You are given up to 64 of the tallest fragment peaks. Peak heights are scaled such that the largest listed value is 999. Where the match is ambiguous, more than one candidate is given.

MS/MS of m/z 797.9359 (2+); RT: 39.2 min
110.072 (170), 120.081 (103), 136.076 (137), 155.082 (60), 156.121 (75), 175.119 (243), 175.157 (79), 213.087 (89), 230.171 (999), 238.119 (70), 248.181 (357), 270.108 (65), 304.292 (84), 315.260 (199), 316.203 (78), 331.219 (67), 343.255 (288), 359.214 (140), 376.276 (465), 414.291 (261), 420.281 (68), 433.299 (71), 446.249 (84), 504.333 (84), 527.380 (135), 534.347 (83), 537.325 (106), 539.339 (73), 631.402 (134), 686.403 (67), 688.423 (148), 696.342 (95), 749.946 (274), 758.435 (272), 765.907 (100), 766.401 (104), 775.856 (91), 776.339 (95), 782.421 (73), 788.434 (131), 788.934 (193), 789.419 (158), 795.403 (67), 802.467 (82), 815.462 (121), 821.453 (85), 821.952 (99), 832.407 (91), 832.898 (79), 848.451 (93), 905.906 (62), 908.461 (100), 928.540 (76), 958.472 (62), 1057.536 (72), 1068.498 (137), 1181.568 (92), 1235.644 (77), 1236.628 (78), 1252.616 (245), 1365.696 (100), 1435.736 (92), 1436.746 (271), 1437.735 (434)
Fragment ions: tag ion at 230.17 | b1 at 343.26 | b2 at 414.29 | y11 at 1252.62 | y1 at 175.12 | a1 at 315.26 | p-H2O^2+ at 788.93 | p-NH3^2+ at 789.42 | y9 at 1068.50 | immonium Y at 136.08 | b3 at 527.38 | b6 at 815.46 | y8 at 908.46 | y10 at 1181.57 | b7 at 928.54
Rank 1: (tmt)-IAIC(cam)GAISQYNR - 99%
Chemical formula: C66[13C]4H116N19[15N]O20S
Monoisotopic mass: 1593.8500 Da
Explained intensity: 36%
Bonds covered: 7 of 11
Precursor neutral mass: 1593.857 Da
Stretches of unproven order: G5-A6, S8-N11

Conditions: Species of origin: Rattus norvegicus. Sample conditions: material: adenohypophysis; multiplexed conditions: negative control and GnRH (gonadorelin) treated. The digest was prepared with trypsin. Fragmentation: HCD; instrument: Q Exactive HF.